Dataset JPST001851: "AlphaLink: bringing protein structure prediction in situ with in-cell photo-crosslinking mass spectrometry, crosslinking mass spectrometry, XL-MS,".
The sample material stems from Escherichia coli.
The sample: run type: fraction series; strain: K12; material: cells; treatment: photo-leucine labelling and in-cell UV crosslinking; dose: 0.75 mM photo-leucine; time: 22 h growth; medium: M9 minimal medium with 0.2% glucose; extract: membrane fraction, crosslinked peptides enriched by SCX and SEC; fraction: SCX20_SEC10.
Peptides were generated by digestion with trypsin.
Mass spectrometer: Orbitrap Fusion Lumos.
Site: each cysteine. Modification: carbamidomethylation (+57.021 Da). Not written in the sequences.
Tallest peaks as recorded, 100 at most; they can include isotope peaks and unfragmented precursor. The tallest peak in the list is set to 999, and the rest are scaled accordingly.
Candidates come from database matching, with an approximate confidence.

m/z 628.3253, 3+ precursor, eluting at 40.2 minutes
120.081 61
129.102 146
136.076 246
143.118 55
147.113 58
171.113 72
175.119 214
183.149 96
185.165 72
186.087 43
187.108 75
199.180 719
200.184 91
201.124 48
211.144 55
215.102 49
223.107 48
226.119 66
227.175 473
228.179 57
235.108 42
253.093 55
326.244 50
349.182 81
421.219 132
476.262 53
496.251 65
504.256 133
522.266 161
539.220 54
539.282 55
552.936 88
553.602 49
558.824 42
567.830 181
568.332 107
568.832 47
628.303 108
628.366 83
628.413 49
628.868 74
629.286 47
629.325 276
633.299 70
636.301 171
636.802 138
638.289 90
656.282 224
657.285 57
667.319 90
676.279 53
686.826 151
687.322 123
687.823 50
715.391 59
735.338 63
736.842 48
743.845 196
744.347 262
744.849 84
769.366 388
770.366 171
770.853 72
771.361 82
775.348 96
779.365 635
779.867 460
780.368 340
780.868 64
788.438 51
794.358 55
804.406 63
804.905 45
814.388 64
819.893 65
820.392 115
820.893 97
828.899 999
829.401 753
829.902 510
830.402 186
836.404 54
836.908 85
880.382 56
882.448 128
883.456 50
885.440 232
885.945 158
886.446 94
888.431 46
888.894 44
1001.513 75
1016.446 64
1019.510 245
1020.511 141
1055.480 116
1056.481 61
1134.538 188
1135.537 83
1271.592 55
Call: LLVANTHDHILCFSSR
ID confidence: 0.99
Other contenders: -
PTMs: only the fixed ones
Calculated monoisotopic mass: 1881.9520 Da
Mass error: +1.1 ppm
Share of listed intensity explained: 72%
Protein: DNA gyrase subunit A (gyrA, P0AES4)
Location: 581-596
Organism: Escherichia coli
Precursor neutral mass: 1881.954 Da
Peak assignments: imm. F 120.081 | internal VA-CO 143.118 | internal VA 171.113 | y1 175.119 | internal AN 186.087 | a2 199.180 | a2 isotope 200.184 | b2 227.175 | b2 isotope 228.179 | internal FS 235.108 | internal HD 253.093 | b3 326.244 | y3 349.182 | y4 496.251 | y14 3+ 552.936 | y10 2+ 636.301 | y10 2+ isotope 636.802 | y5 656.282 | y5 isotope 657.285 | y11 2+ 686.826 | y11 2+ isotope 687.322 | y11 2+ 2nd isotope 687.823 | y12-NH3 2+ 735.338 | y12 2+ 743.845 | y12 2+ isotope 744.347 | y12 2+ 2nd isotope 744.849 | y6 769.366 | y6 isotope 770.366 | y13-NH3 2+ 770.853 | y13-NH3 2+ isotope 771.361 | y13 2+ 779.365 | y13 2+ isotope 779.867 | y13 2+ 2nd isotope 780.368 | y13 2+ 3rd isotope 780.868 | y14-H2O 2+ 819.893 | y14-NH3 2+ 820.392 | y14-NH3 2+ isotope 820.893 | y14 2+ 828.899 | y14 2+ isotope 829.401 | y14 2+ 2nd isotope 829.902 | y14 2+ 3rd isotope 830.402 | y7 882.448 | y7 isotope 883.456 | y15 2+ 885.440 | y15 2+ isotope 885.945 | y15 2+ 2nd isotope 886.446 | b9 1001.513 | y8 1019.510 | y8 isotope 1020.511 | y9 1134.538 | y9 isotope 1135.537 | y10 1271.592